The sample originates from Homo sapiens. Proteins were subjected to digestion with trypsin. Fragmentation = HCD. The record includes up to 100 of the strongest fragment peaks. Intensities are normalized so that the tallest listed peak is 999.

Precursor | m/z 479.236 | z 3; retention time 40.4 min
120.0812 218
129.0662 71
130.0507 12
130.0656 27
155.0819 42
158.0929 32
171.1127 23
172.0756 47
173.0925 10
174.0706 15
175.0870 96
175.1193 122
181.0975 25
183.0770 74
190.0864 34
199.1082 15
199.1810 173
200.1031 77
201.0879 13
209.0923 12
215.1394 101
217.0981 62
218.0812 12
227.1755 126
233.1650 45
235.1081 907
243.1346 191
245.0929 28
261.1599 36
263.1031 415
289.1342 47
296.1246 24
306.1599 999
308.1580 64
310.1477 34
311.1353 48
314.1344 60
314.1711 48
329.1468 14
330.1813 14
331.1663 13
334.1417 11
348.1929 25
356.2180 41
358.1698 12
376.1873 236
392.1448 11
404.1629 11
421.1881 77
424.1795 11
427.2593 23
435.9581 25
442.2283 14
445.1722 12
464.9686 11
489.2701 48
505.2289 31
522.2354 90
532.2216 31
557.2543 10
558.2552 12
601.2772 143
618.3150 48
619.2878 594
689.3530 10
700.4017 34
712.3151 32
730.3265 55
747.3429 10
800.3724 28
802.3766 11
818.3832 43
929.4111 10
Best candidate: DFLLEAQPTDMR
Confidence: 0.99
Modified residues: none
Matched intensity: 87%
Bonds covered: 10 of 11
From protein: Activated CDC42 kinase 1 (TNK2, Q07912)
Identified fragments: 120.08 is immonium F; 158.09 is y1-NH3; 171.11 is int PT-CO; 173.09 is int EA-CO; 175.12 is y1; 181.10 is int PT-H2O; 183.08 is int EA-H2O; 199.11 is int PT; 199.18 is int LL-CO; 200.10 is int AQ; 201.09 is int EA; 215.14 is int LE-CO; 227.18 is int LL; 233.17 is int FL-CO; 235.11 is a2; 243.13 is int LE; 245.09 is b2-H2O; 261.16 is int FL; 263.10 is b2; 289.13 is y2-NH3; 296.12 is int PTD-H2O; 306.16 is y2; 310.15 is y5(2+); 311.14 is int EAQ-H2O; 314.13 is int PTD; 314.17 is int LEA; 329.15 is int EAQ; 348.19 is a3; 356.22 is int LLE; 376.19 is b3; 404.16 is y3-NH3; 421.19 is y3; 427.26 is int LLEA; 442.23 is int LEAQ; 489.27 is b4; 522.24 is y4; 601.28 is y5-H2O; 618.32 is b5; 619.29 is y5; 689.35 is b6; 730.33 is y6-NH3; 747.34 is y6; 818.38 is y7; 929.41 is y8-H2O